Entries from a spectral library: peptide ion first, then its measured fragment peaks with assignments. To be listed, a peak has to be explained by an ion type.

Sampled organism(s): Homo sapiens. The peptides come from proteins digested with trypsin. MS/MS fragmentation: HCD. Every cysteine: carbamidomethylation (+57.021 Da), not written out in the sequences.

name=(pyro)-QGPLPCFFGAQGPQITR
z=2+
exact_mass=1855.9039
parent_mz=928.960
| mass/charge | I(rel) | label |
| :--- | :--- | :--- |
| 175.119 | 253 | y_1 |
| 258.091 | 924 | int. PC |
| 266.114 | 999 | b_3 |
| 276.165 | 286 | y_2 |
| 351.204 | 844 | a_4 |
| 379.197 | 742 | b_4 |
| 405.159 | 265 | int. PCF |
| 671.381 | 874 | y_6 |
| 799.438 | 327 | y_7 |
| 1074.563 | 462 | y_10 |
| 1221.643 | 783 | y_11 |
END
Est. probability: 0.99

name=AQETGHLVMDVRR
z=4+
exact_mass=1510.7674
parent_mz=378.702
| mass/charge | I(rel) | label |
| :--- | :--- | :--- |
| 102.056 | 25 | immonium E |
| 110.072 | 107 | immonium H |
| 112.088 | 30 | immonium R-NH3 |
| 175.120 | 212 | y_1 |
| 183.078 | 74 | b_2-NH3 |
| 185.166 | 111 | int. LV-CO |
| 200.104 | 49 | b_2 |
| 207.136 | 53 | y_3-NH3 2+ |
| 213.161 | 51 | int. LV |
| 215.649 | 999 | y_3 2+ |
| 251.151 | 24 | int. HL |
| 256.178 | 26 | int. VR |
| 296.138 | 26 | int. TGH |
| 308.174 | 24 | int. GHL |
| 314.195 | 25 | y_2-NH3 |
| 338.684 | 29 | y_5 2+ |
| 342.529 | 31 | y_8 3+ |
| 361.537 | 28 | y_9 3+ |
| 388.218 | 98 | y_6 2+ |
| 395.219 | 24 | y_10 3+ |
| 413.264 | 22 | y_3-NH3 |
| 430.291 | 19 | y_3 |
| 444.761 | 142 | y_7 2+ |
| 513.290 | 36 | y_8 2+ |
| 541.801 | 68 | y_9 2+ |
| 592.324 | 41 | y_10 2+ |
| 659.333 | 19 | y_5-NH3 |
END
Est. probability: 0.99

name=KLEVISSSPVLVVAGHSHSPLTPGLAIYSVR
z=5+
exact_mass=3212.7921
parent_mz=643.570
| mass/charge | I(rel) | label |
| :--- | :--- | :--- |
| 136.076 | 342 | immonium Y |
| 175.120 | 218 | y_1 |
| 242.150 | 304 | int. GLA |
| 262.645 | 73 | y_4 2+ |
| 268.166 | 180 | int. PGL |
| 339.202 | 108 | int. PGLA |
| 361.220 | 339 | y_3 |
| 470.300 | 75 | b_4 |
| 488.285 | 79 | y_9 2+ |
| 524.284 | 999 | y_4 |
| 583.384 | 113 | b_5 |
| 637.367 | 448 | y_5 |
| 708.405 | 274 | y_6 |
| 713.401 | 65 | b_21 3+ |
| 798.450 | 95 | b_24 3+ |
| 826.468 | 63 | b_8-H2O |
| 844.481 | 140 | b_8 |
| 878.510 | 76 | y_8 |
| 964.529 | 83 | b_19 2+ |
| 975.563 | 151 | y_9 |
| 1040.598 | 146 | b_10 |
| 1153.674 | 85 | b_11 |
END
Est. probability: 0.90